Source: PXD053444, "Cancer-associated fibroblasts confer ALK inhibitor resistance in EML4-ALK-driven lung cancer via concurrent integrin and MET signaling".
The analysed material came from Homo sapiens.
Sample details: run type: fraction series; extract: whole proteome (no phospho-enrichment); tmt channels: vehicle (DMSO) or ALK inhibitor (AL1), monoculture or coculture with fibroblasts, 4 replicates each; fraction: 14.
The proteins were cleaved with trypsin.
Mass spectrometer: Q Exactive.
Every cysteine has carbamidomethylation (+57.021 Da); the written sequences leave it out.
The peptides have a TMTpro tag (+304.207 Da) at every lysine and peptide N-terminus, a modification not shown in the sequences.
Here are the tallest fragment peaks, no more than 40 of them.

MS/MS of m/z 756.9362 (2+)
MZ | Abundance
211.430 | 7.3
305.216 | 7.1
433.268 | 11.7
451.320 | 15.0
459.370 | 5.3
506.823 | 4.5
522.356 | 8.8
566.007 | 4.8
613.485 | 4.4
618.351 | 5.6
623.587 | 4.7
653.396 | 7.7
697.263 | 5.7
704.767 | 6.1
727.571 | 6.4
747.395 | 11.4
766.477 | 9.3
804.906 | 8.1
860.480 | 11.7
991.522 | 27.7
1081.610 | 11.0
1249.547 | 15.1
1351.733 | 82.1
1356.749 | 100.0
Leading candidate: QGQELMAK (confident)
Modified residues: only the fixed ones | Precursor mass error: -3.2 ppm | Protein's organism: Homo sapiens | Observed mass: 1511.858 Da | Order not fixed by the main ion series: G2-Q3
Explained peaks: 451.32 (y1) | 522.36 (y2) | 653.40 (y3) | 766.48 (y4) | 433.27 (b1) | 618.35 (b3) | 747.40 (b4) | 860.48 (b5) | 991.52 (b6) | 305.22 (tag ion)